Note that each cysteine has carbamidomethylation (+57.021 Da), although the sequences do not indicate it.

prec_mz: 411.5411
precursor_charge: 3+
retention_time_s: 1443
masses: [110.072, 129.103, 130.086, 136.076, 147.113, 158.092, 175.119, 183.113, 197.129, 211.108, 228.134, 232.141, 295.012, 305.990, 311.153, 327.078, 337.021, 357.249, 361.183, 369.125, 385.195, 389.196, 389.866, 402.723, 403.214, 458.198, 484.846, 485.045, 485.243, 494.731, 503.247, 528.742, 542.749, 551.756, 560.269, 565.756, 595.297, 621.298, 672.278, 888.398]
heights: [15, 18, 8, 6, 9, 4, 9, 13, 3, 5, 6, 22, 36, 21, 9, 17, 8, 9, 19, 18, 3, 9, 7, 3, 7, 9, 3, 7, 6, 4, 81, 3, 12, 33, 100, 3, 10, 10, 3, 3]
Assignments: 175.119 y1, 232.141 y2, 361.183 y3, 621.298 y5, 311.153 y5 2+, 503.247 y9 2+, 560.269 y10 2+, 228.134 b2, 158.092 y1-NH3, 494.731 y9-NH3 2+, 551.756 y10-NH3 2+, 211.108 b2-NH3, 595.297 b6-NH3, 385.195 internal NGGR, 136.076 Imm-Y
First choice: LNGGRNPYEGR
P(correct): 99%
Alternatives: n/a
PTMs: none | Calculated mass: 1231.6058 Da | Error: -3.5 ppm | Explained intensity: 56% | Backbone bonds with an ion: 6 of 10 | Taxon: Homo sapiens | Neutral mass: 1231.601 Da | Order not fixed by the main ion series: G3-N6, P7-Y8

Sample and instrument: The analysed material came from Homo sapiens. The peptides come from proteins digested with trypsin. Fragmentation was carried out by HCD.